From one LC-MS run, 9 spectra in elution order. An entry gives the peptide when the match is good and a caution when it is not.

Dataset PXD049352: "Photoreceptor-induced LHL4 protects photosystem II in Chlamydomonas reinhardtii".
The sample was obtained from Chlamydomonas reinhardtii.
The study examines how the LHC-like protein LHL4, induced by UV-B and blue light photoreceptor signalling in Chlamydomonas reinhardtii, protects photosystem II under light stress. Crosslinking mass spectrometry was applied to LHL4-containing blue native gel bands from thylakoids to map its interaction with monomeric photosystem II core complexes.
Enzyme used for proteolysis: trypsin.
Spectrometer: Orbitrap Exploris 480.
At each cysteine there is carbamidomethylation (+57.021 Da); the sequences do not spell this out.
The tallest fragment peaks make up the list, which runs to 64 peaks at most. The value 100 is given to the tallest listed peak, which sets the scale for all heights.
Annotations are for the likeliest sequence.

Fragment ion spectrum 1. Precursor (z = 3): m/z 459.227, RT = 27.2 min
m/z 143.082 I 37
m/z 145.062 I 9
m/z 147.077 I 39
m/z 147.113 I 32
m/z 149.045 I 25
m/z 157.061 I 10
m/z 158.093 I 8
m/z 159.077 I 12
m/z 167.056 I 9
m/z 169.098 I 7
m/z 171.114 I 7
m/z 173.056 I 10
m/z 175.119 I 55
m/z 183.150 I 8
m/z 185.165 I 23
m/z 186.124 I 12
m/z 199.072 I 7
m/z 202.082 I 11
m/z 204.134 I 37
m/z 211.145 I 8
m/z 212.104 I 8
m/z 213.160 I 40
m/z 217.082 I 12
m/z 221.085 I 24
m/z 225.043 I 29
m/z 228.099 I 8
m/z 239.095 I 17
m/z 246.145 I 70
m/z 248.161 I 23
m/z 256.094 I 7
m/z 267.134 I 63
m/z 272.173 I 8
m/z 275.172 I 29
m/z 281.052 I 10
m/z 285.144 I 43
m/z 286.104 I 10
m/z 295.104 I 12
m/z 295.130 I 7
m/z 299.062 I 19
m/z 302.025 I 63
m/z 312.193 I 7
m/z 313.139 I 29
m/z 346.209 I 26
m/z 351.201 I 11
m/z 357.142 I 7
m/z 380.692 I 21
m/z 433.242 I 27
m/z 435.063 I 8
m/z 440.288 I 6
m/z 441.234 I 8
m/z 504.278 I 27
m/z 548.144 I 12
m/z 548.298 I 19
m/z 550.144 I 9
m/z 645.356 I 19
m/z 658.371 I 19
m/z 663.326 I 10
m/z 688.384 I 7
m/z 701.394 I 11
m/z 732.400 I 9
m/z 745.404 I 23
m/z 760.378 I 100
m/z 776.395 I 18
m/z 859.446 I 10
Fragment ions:
ion	m/z
y1 +R	175.119
y4 +MNK	548.298
y5 +D	663.326
y6 +P	760.378
y6++	380.692
y7 +V	859.446
b2 +AA	143.082
y1-NH3	158.093
a3	186.124
Peptide call: AAASSEVPDMNKR
ID confidence: almost certain
Mods: none | Molecular formula: C55H94N18O21S | Bond coverage: 6 of 12 | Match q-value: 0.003

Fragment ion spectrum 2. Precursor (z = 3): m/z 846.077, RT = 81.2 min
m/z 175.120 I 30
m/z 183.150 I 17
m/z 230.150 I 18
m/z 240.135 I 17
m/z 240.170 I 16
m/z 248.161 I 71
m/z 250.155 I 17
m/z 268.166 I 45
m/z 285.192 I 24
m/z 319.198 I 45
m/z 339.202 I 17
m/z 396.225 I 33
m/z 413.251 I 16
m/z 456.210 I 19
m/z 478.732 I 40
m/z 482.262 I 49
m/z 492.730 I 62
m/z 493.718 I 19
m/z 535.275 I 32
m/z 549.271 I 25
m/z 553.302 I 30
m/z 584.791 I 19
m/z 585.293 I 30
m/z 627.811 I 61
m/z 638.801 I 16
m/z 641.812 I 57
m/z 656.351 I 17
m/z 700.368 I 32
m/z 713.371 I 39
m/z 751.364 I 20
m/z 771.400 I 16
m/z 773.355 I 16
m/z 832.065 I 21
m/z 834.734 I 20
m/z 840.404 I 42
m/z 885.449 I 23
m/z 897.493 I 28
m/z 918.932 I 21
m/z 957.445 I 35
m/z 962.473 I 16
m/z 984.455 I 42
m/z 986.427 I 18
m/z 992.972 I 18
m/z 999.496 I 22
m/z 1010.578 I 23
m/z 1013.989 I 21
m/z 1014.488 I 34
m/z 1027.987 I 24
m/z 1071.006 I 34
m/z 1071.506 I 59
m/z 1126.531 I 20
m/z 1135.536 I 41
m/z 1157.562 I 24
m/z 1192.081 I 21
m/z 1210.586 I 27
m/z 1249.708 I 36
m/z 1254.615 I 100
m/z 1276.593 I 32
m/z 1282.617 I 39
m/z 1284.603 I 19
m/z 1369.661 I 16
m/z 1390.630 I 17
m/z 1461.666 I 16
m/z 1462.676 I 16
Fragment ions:
ion	m/z
y2 +TK	248.161
y3 +A	319.198
y4 +Y	482.262
y5 +A	553.302
y6 +F	700.368
y7 +A	771.400
y8 +N	885.449
y9 +N	999.496
y11 +GT	1157.562
y12 +P	1254.615
y12++	627.811
y18++	957.445
y19++ +L	1013.989
y20++ +N	1071.006
b3 +GPL	268.166
b4 +Q	396.225
b9	984.455
b9++	492.730
b10++ +L	549.271
b11++ +A	584.791
b12 +N	1282.617
b12++	641.812
b18++	918.932
b20++ +FA	1027.987
y2-H2O	230.150
y21-NH3++	1126.531
b3-H2O	250.155
a3	240.170
prec-NH3+++	840.404
internal PLQ	339.202
y19++ 13C	1014.488
y20++ 13C	1071.506
Peptide call: GPLQNLSDHLANPGTNNAFAYATK + a sodium ion in place of a proton (+21.982 Da) (site open)
ID confidence: highly likely

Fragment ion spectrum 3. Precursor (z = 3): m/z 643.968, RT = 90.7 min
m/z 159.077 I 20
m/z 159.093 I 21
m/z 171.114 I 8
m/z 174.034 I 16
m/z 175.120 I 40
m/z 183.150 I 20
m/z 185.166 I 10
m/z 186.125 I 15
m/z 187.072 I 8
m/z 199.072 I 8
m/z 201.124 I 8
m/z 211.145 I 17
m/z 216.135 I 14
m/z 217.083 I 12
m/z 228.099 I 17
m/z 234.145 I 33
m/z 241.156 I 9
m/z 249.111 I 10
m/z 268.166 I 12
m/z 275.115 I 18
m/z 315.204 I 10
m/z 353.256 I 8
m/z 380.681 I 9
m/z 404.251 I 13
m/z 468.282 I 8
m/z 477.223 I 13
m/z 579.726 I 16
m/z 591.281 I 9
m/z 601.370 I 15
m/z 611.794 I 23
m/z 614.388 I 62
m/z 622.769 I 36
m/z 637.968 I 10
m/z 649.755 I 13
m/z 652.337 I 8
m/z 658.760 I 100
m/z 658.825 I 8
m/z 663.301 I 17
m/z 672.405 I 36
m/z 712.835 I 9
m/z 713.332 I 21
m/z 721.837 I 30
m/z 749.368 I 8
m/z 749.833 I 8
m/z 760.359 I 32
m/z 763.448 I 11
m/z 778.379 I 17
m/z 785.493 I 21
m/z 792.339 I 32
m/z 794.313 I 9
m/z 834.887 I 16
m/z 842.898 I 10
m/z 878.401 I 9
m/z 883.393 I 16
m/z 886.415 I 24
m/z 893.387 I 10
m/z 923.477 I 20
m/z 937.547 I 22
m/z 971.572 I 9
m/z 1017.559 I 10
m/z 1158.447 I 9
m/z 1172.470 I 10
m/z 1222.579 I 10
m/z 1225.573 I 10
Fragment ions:
ion	m/z
y2 +SK	234.145
y4 +GL	404.251
y6 +PL	614.388
y12	1222.579
y12++	611.794
y14++ +GY	721.837
y15++ +L	778.379
y16++ +E	842.898
y17++ +S	886.415
y17+++	591.281
b2 +GT	159.077
y2-H2O	216.135
y14-H2O++	712.835
b3-H2O	228.099
prec-H2O+++	637.968
internal PLG	268.166
internal PLGLS	468.282
Peptide call: GTSELGYPGGPFDPLGLSK + a calcium ion in place of two protons (+37.947 Da) (site open)
ID confidence: about even

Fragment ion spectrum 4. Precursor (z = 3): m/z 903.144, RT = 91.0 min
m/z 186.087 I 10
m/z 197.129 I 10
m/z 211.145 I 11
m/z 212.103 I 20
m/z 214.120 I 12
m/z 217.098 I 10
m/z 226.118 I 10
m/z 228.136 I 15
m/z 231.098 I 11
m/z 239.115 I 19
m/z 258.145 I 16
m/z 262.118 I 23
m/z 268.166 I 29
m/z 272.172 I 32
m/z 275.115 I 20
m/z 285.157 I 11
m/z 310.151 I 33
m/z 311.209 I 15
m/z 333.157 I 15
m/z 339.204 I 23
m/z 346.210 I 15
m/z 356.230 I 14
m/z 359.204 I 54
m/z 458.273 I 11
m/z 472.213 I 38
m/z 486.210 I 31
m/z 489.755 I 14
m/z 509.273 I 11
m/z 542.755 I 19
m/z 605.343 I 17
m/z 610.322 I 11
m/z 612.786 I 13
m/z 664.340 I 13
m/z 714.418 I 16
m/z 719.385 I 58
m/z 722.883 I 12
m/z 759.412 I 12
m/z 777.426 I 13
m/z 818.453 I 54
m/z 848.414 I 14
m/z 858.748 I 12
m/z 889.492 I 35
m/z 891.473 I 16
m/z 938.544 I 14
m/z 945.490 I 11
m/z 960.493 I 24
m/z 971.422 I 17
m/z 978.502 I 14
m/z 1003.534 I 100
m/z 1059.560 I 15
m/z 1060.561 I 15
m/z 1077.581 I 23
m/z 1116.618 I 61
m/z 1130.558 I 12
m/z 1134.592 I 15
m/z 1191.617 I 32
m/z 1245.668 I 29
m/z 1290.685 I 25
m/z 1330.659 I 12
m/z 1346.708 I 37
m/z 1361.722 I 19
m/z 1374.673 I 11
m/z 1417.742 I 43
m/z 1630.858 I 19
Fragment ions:
ion	m/z
y2 +PR	272.172
y3 +S	359.204
y4 +V	458.273
y5 +F	605.343
y6 +N	719.385
y7 +V	818.453
y8 +A	889.492
y9 +N	1003.534
y10 +I	1116.618
y11 +E	1245.668
y12 +T	1346.708
y13 +A	1417.742
y16 +GGV	1630.858
b2 +TH	239.115
b3 +A	310.151
b7	664.340
b8 +L	777.426
b9 +N	891.473
b10 +S	978.502
b10++	489.755
b12 +VG	1134.592
b13 +G	1191.617
b14 +V	1290.685
b15 +A	1361.722
b20++	945.490
b8-H2O	759.412
b10-H2O	960.493
b11-H2O	1059.560
b16-H2O++	722.883
internal NA	186.087
internal PL	211.145
internal VN	214.120
internal LN	228.136
internal TE	231.098
internal LGS	258.145
internal NF	262.118
internal PLG	268.166
internal NAV	285.157
internal APLG	339.204
b11-H2O 13C	1060.561
Peptide call: THAPLGSLNSVGGVATEINAVNFVSPR
ID confidence: almost certain
Mods: none | Molecular formula: C118H191N35O38 | Bond coverage: 21 of 26 | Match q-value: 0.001

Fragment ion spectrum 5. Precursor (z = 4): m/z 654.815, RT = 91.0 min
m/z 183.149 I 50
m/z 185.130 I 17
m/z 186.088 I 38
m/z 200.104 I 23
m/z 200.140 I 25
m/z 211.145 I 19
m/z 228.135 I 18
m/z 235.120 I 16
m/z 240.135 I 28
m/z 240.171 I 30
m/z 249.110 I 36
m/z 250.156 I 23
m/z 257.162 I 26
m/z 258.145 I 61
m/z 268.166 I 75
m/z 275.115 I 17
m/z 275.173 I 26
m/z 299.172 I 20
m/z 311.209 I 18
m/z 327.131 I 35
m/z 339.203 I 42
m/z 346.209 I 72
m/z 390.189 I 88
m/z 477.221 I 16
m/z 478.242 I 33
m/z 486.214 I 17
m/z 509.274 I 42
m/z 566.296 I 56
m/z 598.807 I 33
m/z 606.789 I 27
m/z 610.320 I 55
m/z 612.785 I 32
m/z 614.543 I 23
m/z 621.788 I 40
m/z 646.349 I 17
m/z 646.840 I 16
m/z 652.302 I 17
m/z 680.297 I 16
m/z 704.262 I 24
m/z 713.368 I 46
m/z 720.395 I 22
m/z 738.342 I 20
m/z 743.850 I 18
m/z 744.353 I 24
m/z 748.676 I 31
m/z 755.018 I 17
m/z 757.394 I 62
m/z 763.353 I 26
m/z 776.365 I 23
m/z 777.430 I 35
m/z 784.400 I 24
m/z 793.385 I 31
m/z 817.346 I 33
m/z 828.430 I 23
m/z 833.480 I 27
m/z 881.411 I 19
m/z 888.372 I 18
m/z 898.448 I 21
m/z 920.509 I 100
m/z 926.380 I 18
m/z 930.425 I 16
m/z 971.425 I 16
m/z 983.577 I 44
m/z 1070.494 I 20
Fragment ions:
ion	m/z
y2 +QK	275.173
y3 +A	346.209
y4 +Y	509.274
y5 +T	610.320
y6 +F	757.394
y7 +A	828.430
b3 +GPL	268.166
b4 +A	339.203
b9	971.425
b9++	486.214
b12++ +LAS	621.788
b14++ +PF	743.850
b18++	930.425
y2-H2O	257.162
y2-NH3	258.145
b3-H2O	250.156
b12-H2O++	612.785
a3	240.171
a4	311.209
internal LAN	299.172
b14++ 13C	744.353
Peptide call: GPLANLDEHLASPFTSNAFTYAQK with an aluminium ion in place of three protons (+23.958 Da); the site is not settled
ID confidence: about even

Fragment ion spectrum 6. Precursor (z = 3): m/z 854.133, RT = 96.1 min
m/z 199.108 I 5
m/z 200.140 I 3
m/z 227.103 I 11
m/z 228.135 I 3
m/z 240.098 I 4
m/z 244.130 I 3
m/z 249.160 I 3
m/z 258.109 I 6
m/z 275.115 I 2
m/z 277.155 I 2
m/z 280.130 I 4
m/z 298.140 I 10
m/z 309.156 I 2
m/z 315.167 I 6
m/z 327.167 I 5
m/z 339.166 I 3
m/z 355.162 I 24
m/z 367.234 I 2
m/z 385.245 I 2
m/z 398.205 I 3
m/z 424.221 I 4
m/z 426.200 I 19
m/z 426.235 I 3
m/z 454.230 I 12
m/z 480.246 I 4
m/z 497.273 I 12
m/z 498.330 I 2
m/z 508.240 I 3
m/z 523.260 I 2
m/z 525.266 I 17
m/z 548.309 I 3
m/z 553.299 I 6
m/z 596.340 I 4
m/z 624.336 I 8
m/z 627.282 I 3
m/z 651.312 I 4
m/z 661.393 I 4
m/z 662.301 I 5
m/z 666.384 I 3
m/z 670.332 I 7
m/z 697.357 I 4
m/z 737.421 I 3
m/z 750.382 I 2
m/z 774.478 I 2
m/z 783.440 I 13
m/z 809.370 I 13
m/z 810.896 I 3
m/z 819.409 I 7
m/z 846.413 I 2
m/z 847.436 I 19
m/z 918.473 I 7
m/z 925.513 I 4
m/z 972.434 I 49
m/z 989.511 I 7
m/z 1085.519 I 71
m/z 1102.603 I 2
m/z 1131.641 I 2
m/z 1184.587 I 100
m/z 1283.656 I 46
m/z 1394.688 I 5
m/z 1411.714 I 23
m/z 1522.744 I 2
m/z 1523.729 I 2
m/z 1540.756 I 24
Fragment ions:
ion	m/z
y5	651.312
y6 +V	750.382
y7 +P	847.436
y7++	424.221
y8 +A	918.473
y9 +A	989.511
y10 +L	1102.603
b2 +LY	277.155
b5 +SAL	548.309
b6 +L	661.393
b7 +L	774.478
b10 +QQT	1131.641
y7-CH4SO	783.440
y9-CH4SO	925.513
a2	249.160
Peptide call: LYSALLLQQTPTQLAAPVTDM(ox)LR via the M+1 peak
ID confidence: highly likely
Mods: oxidation on M21 | Molecular formula: C114H191N29O35S | Bond coverage: 11 of 22 | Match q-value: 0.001

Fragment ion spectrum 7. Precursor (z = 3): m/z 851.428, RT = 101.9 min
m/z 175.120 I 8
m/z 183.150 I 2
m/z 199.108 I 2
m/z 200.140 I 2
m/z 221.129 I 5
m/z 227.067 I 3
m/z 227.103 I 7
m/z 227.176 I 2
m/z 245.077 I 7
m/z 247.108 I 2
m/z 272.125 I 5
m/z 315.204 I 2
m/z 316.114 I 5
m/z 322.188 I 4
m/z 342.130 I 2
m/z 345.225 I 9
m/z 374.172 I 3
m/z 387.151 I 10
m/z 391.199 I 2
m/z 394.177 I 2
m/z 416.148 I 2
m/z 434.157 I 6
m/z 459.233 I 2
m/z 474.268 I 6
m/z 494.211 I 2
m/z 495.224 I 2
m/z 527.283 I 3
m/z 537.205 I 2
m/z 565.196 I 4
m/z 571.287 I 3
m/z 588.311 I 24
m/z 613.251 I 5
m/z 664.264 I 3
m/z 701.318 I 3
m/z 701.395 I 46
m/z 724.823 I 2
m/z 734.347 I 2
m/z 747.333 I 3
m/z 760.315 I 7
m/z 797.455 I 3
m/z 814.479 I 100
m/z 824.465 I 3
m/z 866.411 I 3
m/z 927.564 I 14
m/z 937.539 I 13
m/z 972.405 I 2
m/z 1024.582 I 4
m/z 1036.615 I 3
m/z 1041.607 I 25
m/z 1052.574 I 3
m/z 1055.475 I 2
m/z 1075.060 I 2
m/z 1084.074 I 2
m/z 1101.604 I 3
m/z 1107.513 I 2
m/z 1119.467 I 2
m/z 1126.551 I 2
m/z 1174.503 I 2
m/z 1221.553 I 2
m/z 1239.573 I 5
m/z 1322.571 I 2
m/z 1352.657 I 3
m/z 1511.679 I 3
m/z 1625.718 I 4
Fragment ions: none made
Peptide call: not identified

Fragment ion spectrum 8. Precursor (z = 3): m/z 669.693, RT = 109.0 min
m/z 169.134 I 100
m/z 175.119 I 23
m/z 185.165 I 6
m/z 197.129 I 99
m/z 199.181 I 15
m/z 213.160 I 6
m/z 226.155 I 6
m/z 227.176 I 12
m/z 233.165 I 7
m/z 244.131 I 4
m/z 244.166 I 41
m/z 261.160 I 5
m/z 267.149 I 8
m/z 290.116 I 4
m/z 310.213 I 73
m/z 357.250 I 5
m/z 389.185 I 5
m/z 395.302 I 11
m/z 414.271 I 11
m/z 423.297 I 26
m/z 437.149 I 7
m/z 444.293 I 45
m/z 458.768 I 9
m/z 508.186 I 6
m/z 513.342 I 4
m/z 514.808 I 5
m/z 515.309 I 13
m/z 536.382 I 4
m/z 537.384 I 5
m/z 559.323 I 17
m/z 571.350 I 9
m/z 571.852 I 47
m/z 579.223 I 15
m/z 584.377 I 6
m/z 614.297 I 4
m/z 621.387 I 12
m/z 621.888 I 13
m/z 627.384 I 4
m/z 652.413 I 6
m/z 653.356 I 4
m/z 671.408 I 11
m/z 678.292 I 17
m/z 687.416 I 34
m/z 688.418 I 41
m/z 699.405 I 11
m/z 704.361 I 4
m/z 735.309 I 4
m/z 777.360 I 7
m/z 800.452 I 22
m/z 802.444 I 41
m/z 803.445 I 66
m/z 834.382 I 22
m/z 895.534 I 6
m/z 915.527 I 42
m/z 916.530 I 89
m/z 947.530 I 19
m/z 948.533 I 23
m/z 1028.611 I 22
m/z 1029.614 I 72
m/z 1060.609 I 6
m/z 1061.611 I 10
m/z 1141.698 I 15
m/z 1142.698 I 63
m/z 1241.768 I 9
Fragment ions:
ion	m/z
y2 +PK	244.166
y3 +L	357.250
y4 +G	414.271
y5 +V	513.342
y6 +A	584.377
y7 +D	699.405
y8 +T	800.452
y10 +LF	1060.609
b2 +W(diox)A	290.116
b3 +M(ox)	437.149
b4 +A	508.186
b5 +A	579.223
b6 +V	678.292
b7 +V	777.360
b8 +G	834.382
y2-H2O	226.155
b6-CH4SO	614.297
Peptide call: W(diox)AM(ox)AAVVGILFTDAVGLPK
ID confidence: about even

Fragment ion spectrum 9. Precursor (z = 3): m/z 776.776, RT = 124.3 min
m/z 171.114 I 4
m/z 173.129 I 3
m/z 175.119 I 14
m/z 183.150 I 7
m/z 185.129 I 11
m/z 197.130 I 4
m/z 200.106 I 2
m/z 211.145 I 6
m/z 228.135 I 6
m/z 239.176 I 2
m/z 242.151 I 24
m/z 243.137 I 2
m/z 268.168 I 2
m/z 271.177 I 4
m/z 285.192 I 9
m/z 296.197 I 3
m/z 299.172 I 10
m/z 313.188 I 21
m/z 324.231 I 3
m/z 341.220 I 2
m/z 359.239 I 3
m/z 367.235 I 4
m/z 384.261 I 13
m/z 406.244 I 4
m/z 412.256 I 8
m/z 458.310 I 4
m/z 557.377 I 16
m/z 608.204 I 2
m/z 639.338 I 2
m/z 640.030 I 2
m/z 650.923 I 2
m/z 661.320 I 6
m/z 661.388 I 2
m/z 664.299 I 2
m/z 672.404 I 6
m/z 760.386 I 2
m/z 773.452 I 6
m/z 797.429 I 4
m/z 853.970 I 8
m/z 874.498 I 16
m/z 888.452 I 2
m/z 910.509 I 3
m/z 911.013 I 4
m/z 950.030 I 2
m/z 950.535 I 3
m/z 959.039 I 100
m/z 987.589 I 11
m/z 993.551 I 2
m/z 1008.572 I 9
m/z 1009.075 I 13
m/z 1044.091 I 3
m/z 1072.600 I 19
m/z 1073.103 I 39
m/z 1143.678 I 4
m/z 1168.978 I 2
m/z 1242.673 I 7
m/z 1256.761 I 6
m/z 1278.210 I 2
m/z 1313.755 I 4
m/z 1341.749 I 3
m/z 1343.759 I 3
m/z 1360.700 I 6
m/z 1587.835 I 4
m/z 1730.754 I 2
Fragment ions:
ion	m/z
y1 +R	175.119
y3 +AL	359.239
y4 +V	458.310
y5 +V	557.377
y6 +D	672.404
y7 +T	773.452
y8 +T	874.498
y9 +I	987.589
y11 +GV	1143.678
y12 +L	1256.761
y15++ +AE(na)D	797.429
y16++ +L	853.970
y17++ +I	910.509
y18++ +P	959.039
y19++ +V	1008.572
y20++ +A	1044.091
y21++ +G	1072.600
b2 +AL	185.129
b3 +G	242.151
b4 +A	313.188
b5 +V	412.256
b13	1242.673
b14 +V	1341.749
y2-NH3	271.177
y18-H2O++	950.030
y18-NH3++	950.535
a4	285.192
a5	384.261
a14	1313.755
internal LG	171.114
internal PI-CO	183.150
internal VP	197.130
internal PI	211.145
internal GAV	228.135
internal AVP	268.168
internal PIL	324.231
internal LGAV	341.220
internal PILAE(na)D	661.320
y17++ 13C	911.013
y19++ 13C	1009.075
y21++ 13C	1073.103
Peptide call: ALGAVPILAEDLGVITTDVVALR with a sodium ion in place of a proton (+21.982 Da) (unlocalised)
ID confidence: highly likely